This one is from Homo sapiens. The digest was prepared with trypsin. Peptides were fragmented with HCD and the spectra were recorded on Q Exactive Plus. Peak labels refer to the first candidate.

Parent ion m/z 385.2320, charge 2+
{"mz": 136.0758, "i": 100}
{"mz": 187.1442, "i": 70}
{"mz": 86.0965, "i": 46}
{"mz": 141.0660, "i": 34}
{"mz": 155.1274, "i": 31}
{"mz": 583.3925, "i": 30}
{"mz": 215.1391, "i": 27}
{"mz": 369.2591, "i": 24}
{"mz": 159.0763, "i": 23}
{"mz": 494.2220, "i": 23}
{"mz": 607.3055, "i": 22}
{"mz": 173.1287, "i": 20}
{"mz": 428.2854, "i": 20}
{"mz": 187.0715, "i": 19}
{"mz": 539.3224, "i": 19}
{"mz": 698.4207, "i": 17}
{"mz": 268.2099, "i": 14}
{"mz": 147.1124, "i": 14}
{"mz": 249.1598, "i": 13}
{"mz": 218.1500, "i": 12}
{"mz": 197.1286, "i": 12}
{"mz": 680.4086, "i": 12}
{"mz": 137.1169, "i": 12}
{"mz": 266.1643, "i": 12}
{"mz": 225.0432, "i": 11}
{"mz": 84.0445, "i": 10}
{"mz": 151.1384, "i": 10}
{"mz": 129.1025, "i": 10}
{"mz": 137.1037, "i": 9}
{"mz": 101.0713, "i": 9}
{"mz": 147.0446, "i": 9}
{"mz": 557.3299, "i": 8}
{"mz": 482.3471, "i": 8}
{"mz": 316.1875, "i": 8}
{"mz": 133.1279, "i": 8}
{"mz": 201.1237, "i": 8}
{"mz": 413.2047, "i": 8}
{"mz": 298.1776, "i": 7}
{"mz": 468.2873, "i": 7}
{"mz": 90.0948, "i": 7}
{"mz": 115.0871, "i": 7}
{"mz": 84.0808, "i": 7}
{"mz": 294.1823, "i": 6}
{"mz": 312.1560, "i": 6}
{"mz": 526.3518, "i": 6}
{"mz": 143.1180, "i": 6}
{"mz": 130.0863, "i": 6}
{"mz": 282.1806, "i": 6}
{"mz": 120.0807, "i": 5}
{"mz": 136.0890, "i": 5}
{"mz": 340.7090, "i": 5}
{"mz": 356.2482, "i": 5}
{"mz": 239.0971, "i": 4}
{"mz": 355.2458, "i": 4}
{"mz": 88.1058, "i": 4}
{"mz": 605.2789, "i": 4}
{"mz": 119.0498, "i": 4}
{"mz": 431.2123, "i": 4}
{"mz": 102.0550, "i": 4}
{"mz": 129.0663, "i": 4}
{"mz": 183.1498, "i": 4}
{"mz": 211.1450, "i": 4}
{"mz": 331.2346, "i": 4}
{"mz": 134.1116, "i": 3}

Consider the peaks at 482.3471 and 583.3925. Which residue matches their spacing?
A gap of 101.0454 fits threonine (T), residue mass 101.0477.

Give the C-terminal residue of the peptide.
Lysine [K].

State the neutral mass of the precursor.
768.449 Da, i.e. (m/z − 1.00728) × 2.

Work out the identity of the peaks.
155.13 -> y1, 268.21 -> y2, 369.26 -> y3, 482.35 -> y4, 583.39 -> y5, 698.42 -> y6, 187.07 -> b2, 137.12 -> y1-H2O, 680.41 -> y6-H2O, 340.71 -> y6-H2O^2, 159.08 -> a2, 298.18 -> int(TLT-H2O), 316.19 -> int(TLT), 431.21 -> int(DTLT), 86.10 -> immonium L/I

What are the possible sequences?
  ADTLTLK[Label:13C(6)15N(2)] [very strong]

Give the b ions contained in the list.
b2.

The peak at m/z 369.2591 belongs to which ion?
At m/z 369.2591: y3, corresponding to the last 3 residues (TLK), charge 1+.

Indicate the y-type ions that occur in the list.
y1, y2, y3, y4, y5 and y6.

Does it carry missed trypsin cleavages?
None.